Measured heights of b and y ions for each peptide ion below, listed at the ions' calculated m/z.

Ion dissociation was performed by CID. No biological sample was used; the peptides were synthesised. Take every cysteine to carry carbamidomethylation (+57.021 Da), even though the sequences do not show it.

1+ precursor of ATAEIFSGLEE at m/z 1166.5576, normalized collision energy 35
373.172, 1 = b4; 486.256, 4 = b5; 534.241, 11 = y5; 633.324, 16 = b6; 681.309, 29 = y6; 720.356, 12 = b7; 777.378, 23 = b8; 794.393, 11 = y7;
890.462, 84 = b9; 923.436, 4 = y8; 994.473, 3 = y9; 1019.504, 100 = b10

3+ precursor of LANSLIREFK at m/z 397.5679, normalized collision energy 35
185.128, 12 = b2; 294.181, 9 = y2; 346.708, 1 = y5^2; 386.203, 1 = b4; 446.766, 6 = y7^2; 449.261, 6 = b8^2; 503.788, 100 = y8^2; 539.306, 53 = y9^2

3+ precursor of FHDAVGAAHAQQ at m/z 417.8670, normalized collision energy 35
147.076, 7 = y1; 285.637, 6 = b5^2; 313.156, 2 = y6^2; 314.148, 2 = b6^2; 341.667, 8 = y7^2; 349.666, 8 = b7^2; 385.185, 20 = b8^2; 391.201, 2 = y8^2;
400.162, 3 = b3; 453.714, 3 = b9^2; 471.199, 4 = b4; 484.233, 1 = y10^2; 489.233, 6 = b10^2; 552.763, 1 = y11^2; 553.262, 100 = b11^2; 554.268, 20 = y5;
570.267, 13 = b5; 627.289, 3 = b6; 682.327, 2 = y7

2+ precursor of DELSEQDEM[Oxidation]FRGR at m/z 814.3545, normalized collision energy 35
527.740, 9 = y8^2; 682.345, 9 = y5; 692.320, 36 = y11^2; 756.841, 100 = y12^2

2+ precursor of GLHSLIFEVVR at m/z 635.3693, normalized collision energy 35
274.187, 2 = y2; 308.172, 13 = b3; 373.256, 8 = y3; 381.729, 2 = y6^2; 395.204, 9 = b4; 498.779, 2 = b9^2; 502.298, 10 = y4; 508.288, 14 = b5;
550.317, 100 = y9^2; 606.859, 6 = y10^2; 621.372, 19 = b6; 649.367, 35 = y5; 762.451, 51 = y6; 768.440, 6 = b7; 875.535, 28 = y7; 897.483, 5 = b8;
962.567, 52 = y8; 996.551, 4 = b9; 1095.620, 4 = b10; 1099.626, 2 = y9

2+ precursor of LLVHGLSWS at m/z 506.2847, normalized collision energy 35
227.175, 12 = b2; 292.129, 15 = y2; 326.244, 2 = b3; 343.666, 1 = y6^2; 379.161, 17 = y3; 393.201, 2 = y7^2; 449.743, 4 = y8^2; 453.763, 100 = b8^2;
463.303, 14 = b4; 492.245, 5 = y4; 520.324, 2 = b5; 549.267, 4 = y5; 633.408, 65 = b6; 686.326, 6 = y6; 720.440, 42 = b7; 785.394, 33 = y7;
898.478, 3 = y8; 906.520, 45 = b8

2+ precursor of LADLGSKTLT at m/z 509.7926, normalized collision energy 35
185.128, 16 = b2; 233.150, 18 = y2; 300.155, 47 = b3; 334.197, 3 = y3; 343.198, 5 = b7^2; 393.721, 4 = b8^2; 413.239, 32 = b4; 417.732, 4 = y8^2;
450.263, 53 = b9^2; 453.251, 1 = y9^2; 462.292, 9 = y4; 470.261, 16 = b5; 549.324, 21 = y5; 557.293, 11 = b6; 606.346, 100 = y6; 685.388, 8 = b7;
719.430, 18 = y7; 786.436, 22 = b8; 834.457, 45 = y8; 899.520, 68 = b9; 905.494, 4 = y9

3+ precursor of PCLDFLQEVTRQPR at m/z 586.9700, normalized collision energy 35
258.091, 9 = b2; 371.175, 3 = b3; 378.727, 2 = y6^2; 486.202, 5 = b4; 507.278, 3 = y8^2; 563.820, 5 = y9^2; 633.270, 1 = b5; 637.354, 23 = y10^2;
694.868, 36 = y11^2; 746.354, 5 = b6; 751.410, 100 = y12^2; 756.448, 1 = y6; 831.425, 66 = y13^2

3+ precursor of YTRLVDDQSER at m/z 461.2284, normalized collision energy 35
175.119, 7 = y1; 196.100, 1 = y3^2; 211.113, 2 = b3^2; 260.130, 7 = y4^2; 265.118, 12 = b2; 267.655, 2 = b4^2; 304.162, 14 = y2; 317.643, 36 = y5^2;
375.157, 46 = y6^2; 391.194, 100 = y3; 421.219, 11 = b3; 424.691, 6 = y7^2; 432.217, 46 = b7^2; 481.233, 3 = y8^2; 496.246, 33 = b8^2; 519.252, 32 = y4;
534.303, 9 = b4; 539.762, 8 = b9^2; 559.283, 35 = y9^2; 604.283, 4 = b10^2; 609.807, 44 = y10^2; 633.372, 35 = b5; 634.279, 37 = y5; 748.399, 19 = b6;
749.306, 41 = y6; 863.426, 7 = b7

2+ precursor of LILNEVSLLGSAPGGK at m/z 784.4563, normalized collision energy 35
227.175, 2 = b2; 261.156, 3 = y3; 340.259, 6 = b3; 343.695, 1 = y8^2; 358.208, 58 = y4; 429.246, 25 = y5; 454.302, 1 = b4; 516.278, 24 = y6;
573.299, 100 = y7; 583.345, 8 = b5; 671.372, 17 = y14^2; 682.413, 15 = b6; 686.383, 44 = y8; 769.445, 7 = b7; 799.467, 15 = y9; 882.529, 22 = b8;
886.499, 51 = y10; 985.568, 25 = y11; 995.614, 43 = b9; 1052.635, 16 = b10; 1114.610, 8 = y12; 1139.667, 15 = b11; 1210.704, 18 = b12; 1228.653, 12 = y13;
1307.757, 1 = b13; 1341.737, 9 = y14; 1421.800, 2 = b15